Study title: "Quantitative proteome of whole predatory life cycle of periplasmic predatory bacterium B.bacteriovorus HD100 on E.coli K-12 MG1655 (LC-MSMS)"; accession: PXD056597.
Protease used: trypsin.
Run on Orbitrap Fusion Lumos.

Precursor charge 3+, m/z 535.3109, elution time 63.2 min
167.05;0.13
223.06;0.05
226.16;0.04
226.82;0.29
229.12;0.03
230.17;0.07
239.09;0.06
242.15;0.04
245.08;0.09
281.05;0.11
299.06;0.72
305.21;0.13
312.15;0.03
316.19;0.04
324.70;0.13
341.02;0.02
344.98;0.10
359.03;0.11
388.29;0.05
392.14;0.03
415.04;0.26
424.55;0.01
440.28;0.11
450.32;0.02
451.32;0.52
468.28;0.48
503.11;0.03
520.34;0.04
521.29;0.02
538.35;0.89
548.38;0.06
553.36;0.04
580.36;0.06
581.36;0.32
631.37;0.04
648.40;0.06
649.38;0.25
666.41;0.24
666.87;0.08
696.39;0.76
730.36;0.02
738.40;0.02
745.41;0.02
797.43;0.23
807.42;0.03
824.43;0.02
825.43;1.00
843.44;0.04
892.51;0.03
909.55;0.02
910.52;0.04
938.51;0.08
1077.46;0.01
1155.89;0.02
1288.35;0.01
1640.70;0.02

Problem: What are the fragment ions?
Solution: 451.32 -> y(1) +K[+304.2071]; 226.16 -> y(1) 2+; 538.35 -> y(2) +S; 666.41 -> y(3) +Q; 468.28 -> b(1) +[+304.2071]-Y; 581.36 -> b(2) +I; 696.39 -> b(3) +D; 825.43 -> b(4) +E; 938.51 -> b(5) +L; 520.34 -> y(2)-H2O; 648.40 -> y(3)-H2O; 649.38 -> y(3)-NH3; 324.70 -> y(3)-H2O 2+; 807.42 -> b(4)-H2O; 440.28 -> a(1); 553.36 -> a(2); 797.43 -> a(4); 910.52 -> a(5); 229.12 -> ID internal; 242.15 -> LQ internal; 245.08 -> DE internal; 305.21 -> intact tag

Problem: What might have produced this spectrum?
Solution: [+304.2071]-YIDELQSK[+304.2071], probability 99%

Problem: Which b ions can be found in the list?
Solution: b1, b2, b3, b4 and b5.

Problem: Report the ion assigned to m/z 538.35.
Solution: Peak m/z 538.35 -> y(2): the last 2 residues (SK), charge 1+.

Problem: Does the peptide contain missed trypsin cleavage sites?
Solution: No, none.

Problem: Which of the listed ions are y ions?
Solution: y1, y2 and y3.